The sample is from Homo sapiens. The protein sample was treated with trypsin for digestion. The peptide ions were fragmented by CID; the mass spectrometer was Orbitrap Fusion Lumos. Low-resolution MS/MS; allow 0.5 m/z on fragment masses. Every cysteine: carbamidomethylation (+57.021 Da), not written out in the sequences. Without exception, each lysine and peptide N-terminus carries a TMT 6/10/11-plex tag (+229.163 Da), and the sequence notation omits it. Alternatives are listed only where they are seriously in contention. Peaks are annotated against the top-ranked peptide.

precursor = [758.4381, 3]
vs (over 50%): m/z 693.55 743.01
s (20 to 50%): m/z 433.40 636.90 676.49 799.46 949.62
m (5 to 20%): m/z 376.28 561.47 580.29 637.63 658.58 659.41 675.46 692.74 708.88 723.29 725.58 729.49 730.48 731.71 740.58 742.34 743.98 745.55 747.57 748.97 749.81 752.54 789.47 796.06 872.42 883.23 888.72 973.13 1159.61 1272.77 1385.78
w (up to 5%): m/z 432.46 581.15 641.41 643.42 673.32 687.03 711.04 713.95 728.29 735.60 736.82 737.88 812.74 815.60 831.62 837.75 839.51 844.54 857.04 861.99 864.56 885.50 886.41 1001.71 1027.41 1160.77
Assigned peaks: y1 (376.28) | y2 (433.40) | y3 (561.47) | b9++ (580.29) | b10++ (636.90) | y4-NH3 (659.41) | y4 (676.49) | b11++ (693.55) | b5 (729.49) | b12++ (743.01) | y5 (789.47) | b13++ (799.46) | b6 (844.54) | b14++ (857.04) | y6 (888.72) | b16++ (949.62) | y7 (1001.71) | b9 (1159.61) | b9 isotope (1160.77) | b10 (1272.77) | b11 (1385.78)
Interpretation: LSTVVDADEIIVLDQGK
Confidence in the match: near certain
Lower-ranked matches: none
Molecular formula: C95[13C]8H175N21[15N]2O33 | Mass error: -0.3 ppm | Bonds covered: 10 of 16 | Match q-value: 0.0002 | Precursor neutral mass: 2272.292 Da | Stretches of unproven order: L1-V5, A7-E9